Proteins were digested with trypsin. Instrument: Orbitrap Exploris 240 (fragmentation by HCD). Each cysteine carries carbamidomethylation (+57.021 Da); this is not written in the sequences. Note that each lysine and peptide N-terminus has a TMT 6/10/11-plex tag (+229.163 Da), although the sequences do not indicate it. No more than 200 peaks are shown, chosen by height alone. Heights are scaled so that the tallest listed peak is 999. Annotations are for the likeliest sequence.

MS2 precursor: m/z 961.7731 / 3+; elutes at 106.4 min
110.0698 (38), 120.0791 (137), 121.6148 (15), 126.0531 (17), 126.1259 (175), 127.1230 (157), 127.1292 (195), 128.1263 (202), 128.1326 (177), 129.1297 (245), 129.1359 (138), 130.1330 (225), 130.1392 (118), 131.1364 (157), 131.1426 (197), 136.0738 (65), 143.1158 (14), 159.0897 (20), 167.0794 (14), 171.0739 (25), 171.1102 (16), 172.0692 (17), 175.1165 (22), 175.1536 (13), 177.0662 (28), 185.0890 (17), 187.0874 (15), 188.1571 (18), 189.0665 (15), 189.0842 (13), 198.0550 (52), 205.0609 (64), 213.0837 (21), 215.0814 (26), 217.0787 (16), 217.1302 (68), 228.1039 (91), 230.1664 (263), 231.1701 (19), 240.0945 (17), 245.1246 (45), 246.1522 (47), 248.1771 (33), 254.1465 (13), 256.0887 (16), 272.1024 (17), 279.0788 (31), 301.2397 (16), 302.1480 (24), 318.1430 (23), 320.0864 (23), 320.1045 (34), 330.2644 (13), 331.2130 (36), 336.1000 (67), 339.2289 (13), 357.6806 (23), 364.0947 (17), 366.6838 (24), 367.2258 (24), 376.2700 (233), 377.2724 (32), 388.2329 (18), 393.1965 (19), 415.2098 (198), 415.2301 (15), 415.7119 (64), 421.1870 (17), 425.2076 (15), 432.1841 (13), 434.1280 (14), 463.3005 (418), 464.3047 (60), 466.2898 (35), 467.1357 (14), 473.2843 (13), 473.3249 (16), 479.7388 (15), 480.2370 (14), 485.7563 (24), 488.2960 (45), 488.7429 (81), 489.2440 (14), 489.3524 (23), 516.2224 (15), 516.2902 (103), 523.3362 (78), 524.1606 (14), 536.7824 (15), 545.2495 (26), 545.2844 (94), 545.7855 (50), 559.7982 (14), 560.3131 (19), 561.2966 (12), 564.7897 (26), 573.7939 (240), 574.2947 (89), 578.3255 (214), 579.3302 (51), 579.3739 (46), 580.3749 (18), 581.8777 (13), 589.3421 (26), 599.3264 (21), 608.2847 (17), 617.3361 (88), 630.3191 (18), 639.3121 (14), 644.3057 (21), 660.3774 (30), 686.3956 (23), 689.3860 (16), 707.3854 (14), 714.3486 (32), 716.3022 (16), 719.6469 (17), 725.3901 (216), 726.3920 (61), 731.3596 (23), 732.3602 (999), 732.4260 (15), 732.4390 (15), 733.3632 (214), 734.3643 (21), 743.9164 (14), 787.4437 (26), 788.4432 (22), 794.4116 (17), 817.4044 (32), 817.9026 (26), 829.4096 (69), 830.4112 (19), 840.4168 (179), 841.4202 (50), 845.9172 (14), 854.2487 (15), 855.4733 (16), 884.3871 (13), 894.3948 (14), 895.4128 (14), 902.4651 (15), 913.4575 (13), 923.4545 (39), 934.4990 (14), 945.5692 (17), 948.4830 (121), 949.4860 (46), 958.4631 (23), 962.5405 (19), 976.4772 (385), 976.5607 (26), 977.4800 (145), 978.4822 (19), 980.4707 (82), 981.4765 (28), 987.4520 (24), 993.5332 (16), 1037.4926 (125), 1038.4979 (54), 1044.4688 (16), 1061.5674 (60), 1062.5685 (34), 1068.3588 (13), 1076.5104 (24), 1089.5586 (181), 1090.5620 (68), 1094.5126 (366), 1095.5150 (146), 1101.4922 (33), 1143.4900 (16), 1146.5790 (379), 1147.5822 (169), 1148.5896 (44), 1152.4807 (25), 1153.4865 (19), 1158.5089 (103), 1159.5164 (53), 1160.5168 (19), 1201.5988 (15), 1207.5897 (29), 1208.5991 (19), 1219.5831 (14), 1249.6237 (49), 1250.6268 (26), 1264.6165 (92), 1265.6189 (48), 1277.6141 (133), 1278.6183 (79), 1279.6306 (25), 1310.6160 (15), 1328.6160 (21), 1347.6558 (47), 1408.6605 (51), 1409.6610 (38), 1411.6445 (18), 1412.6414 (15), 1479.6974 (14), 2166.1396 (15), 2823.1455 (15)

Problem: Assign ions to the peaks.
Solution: y1 +K 376.2700; y2 +S 463.3005; y3 +D 578.3255; y4 +F 725.3901; y5 +D 840.4168; y6 +M[+15.9949] 987.4520; y7 +G 1044.4688; y8 +G 1101.4922; y9 +G 1158.5089; y11 +GL 1328.6160; b1 +T 331.2130; b2 +G 388.2329; b3 +Q 516.2902; b4 +T 617.3361; b5 +D 732.3602; b6 +P 829.4096; b7 +F 976.4772; b8 +L 1089.5586; b9 +G 1146.5790; b10 +M 1277.6141; b11 +M 1408.6605; y3-H2O 560.3131; y3-NH3 561.2966; y4-H2O 707.3854; y6-CH4SO 923.4545; y7-CH4SO 980.4707; y8-CH4SO 1037.4926; y9-CH4SO 1094.5126; y10-CH4SO 1207.5897; y11-CH4SO 1264.6165; y11-H2O 1310.6160; y12-CH4SO 1411.6445; b4-H2O 599.3264; b5-H2O 714.3486; b7-H2O 958.4631; a3 488.2960; a4 589.3421; a7 948.4830; a8 1061.5674; a10 1249.6237; internal LG-CO 143.1158; internal LG 171.1102; internal GGG 172.0692; internal M[+15.9949]G-CO 177.0662; internal DP-CO 185.0890; internal GM 189.0665; internal TD-CO 189.0842; internal M[+15.9949]G 205.0609; internal DP 213.0837; internal TD 217.0787; internal PF-CO 217.1302; internal PF 245.1246; internal MM[+15.9949] 279.0788; internal LGM 302.1480; internal M[+15.9949]GL 318.1430; internal GM[+15.9949]D 320.0864; internal GMM 320.1045; internal MM[+15.9949]G 336.1000; internal PFLG 415.2301; internal GMMM[+15.9949] 467.1357; immonium F 120.0791; intact tag 230.1664; tag reporter 126.1259; tag reporter 127.1230; tag reporter 127.1292; tag reporter 128.1263; tag reporter 128.1326; tag reporter 129.1297; tag reporter 129.1359; tag reporter 130.1330; tag reporter 130.1392; tag reporter 131.1364; tag reporter 131.1426; intact tag iso1 231.1701; y1 iso1 377.2724; y2 iso1 464.3047; y3 iso1 579.3302; y4 iso1 726.3920; b5 iso1 733.3632; b5 iso2 734.3643; b6 iso1 830.4112; y5 iso1 841.4202; a7 iso1 949.4860; b7 iso1 977.4800; b7 iso2 978.4822; y7-CH4SO iso1 981.4765; y8-CH4SO iso1 1038.4979; a8 iso1 1062.5685; b8 iso1 1090.5620; y9-CH4SO iso1 1095.5150; b9 iso1 1147.5822; b9 iso2 1148.5896; y9 iso1 1159.5164; y9 iso2 1160.5168; y10-CH4SO iso1 1208.5991; a10 iso1 1250.6268; y11-CH4SO iso1 1265.6189; b10 iso1 1278.6183; b10 iso2 1279.6306; b11 iso1 1409.6610; y12-CH4SO iso1 1412.6414

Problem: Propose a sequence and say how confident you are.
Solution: TGQTDPFLGMMM[+15.9949]GLGGGM[+15.9949]DFDSK (very likely)
Apparently also in the isolation window: HVLFEDTFFDKCYFEDVTSTDTYFK (4+, m/z 961.22): b2 466.2898; y2 523.3362; b3 579.3739; y3 686.3956; y4 787.4437; b5 855.4733; y5 902.4651